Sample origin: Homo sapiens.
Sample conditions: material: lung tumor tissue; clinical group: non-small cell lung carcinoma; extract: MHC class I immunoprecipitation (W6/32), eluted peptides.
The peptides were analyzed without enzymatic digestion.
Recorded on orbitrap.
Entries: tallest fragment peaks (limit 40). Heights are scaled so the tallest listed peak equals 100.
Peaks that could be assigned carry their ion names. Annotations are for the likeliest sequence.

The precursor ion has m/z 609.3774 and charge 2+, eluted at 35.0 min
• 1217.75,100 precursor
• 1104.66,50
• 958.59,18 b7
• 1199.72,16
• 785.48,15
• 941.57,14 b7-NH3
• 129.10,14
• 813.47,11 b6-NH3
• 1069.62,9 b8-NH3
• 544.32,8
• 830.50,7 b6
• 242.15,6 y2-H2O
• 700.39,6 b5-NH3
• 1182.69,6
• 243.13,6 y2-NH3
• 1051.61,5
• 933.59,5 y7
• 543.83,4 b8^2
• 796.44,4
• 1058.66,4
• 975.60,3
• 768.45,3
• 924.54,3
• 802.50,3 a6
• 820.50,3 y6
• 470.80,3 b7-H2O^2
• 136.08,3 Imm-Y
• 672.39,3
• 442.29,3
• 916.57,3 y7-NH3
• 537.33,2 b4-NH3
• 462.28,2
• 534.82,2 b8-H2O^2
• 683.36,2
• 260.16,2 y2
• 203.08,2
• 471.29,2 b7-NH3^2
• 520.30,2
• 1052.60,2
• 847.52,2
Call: QRLRYIKQL - 99%
PTMs: none | Molecular formula: C55H96N18O13 | Error: -0.1 ppm | Cleavages seen: 5 of 8 | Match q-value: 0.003 | Residues whose order the peaks leave open: Q1-R2, R4-I6